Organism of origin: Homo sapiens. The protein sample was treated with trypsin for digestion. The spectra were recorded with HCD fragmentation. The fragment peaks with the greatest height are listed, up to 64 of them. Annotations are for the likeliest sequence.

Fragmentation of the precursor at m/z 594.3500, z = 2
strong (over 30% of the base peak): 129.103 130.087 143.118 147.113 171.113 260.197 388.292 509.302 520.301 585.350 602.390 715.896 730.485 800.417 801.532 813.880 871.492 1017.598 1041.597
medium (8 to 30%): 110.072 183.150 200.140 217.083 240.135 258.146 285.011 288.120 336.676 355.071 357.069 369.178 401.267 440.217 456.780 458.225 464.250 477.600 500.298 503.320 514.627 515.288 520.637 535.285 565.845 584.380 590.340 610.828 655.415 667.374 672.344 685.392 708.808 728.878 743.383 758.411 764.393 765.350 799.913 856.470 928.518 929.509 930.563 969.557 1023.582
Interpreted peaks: 147.11 [y1 +K], 260.20 [y2 +I], 388.29 [y3 +K], 503.32 [y4 +D], 602.39 [y5 +V], 730.49 [y6 +K], 401.27 [y7 2+ +A], 930.56 [y8 +E], 1017.60 [y9 +S], 509.30 [y9 2+], 565.85 [y10 2+ +L], 171.11 [b2 +GL], 258.15 [b3 +S], 458.23 [b5 +EA], 685.39 [b7 +KV], 800.42 [b8 +D], 928.52 [b9 +K], 1041.60 [b10 +I], 129.10 [y1-H2O], 130.09 [y1-NH3], 584.38 [y5-H2O], 456.78 [y8-H2O 2+], 500.30 [y9-H2O 2+], 240.14 [b3-H2O], 369.18 [b4-H2O], 440.22 [b5-H2O], 667.37 [b7-H2O], 1023.58 [b10-H2O], 143.12 [a2], 585.35 [precursor-H2O 2+], 200.14 [internal AK], 217.08 [internal SE], 288.12 [internal SEA]
Ranked matches:
1. GLSEAKVDKIK - 90%
Modified residues: none | Chemical formula: C52H94N14O17 | Calculated monoisotopic mass: 1186.6921 Da | Share of listed intensity explained: 64% | Cleavages seen: 10 of 10 | Protein match: Meiotic recombination protein DMC1/LIM15 homolog (DMC1, Q14565)